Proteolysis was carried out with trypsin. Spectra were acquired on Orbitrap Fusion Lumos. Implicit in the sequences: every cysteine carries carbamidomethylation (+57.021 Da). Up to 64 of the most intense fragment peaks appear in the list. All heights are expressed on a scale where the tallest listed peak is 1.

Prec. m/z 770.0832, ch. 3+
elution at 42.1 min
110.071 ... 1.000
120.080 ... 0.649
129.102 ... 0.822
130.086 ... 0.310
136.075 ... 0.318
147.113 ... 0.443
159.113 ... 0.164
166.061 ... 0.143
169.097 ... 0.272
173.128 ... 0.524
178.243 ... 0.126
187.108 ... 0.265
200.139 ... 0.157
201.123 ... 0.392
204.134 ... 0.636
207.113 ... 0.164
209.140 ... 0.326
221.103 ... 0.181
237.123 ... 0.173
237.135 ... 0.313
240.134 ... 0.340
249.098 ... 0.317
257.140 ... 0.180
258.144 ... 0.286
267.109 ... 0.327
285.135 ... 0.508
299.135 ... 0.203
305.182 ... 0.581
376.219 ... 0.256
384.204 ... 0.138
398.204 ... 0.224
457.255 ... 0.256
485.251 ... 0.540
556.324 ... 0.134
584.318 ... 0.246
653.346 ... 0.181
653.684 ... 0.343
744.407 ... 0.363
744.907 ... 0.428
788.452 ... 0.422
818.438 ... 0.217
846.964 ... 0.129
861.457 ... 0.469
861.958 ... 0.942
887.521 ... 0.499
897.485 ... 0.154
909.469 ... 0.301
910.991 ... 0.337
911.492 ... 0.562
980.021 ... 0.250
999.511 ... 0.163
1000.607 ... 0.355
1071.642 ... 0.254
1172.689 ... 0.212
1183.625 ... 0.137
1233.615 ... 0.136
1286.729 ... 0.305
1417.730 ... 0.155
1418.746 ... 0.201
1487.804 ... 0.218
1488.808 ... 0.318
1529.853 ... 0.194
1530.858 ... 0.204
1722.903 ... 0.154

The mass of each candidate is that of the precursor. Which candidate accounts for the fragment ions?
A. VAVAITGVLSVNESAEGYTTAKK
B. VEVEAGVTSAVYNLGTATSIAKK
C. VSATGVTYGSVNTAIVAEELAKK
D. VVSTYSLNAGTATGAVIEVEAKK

C fits best. Number of matched b and y ions: 2 for A, 1 for B, 12 for C and 1 for D.

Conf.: 99%
Peak annotations:
m/z 129.102: y1-18
m/z 130.086: y1-17
m/z 136.075: Y immonium
m/z 147.113: y1
m/z 159.113: a2
m/z 169.097: b2-18
m/z 187.108: b2
m/z 240.134: b3-18
m/z 258.144: b3
m/z 398.204: b5-18
m/z 788.452: y7
m/z 846.964: y16(2+)
m/z 887.521: y8
m/z 897.485: y17(2+)
m/z 1000.607: y9
m/z 1071.642: y10
m/z 1172.689: y11
m/z 1286.729: y12
m/z 1529.853: y15
m/z 1530.858: y15+i
Probable second peptide in the scan: SLFHVSFPYADRPVAQIATGK/3 at m/z 768.74, with b2 201.123, y2 204.134, y3 305.182, y4 376.219, b4 485.251, b5 584.318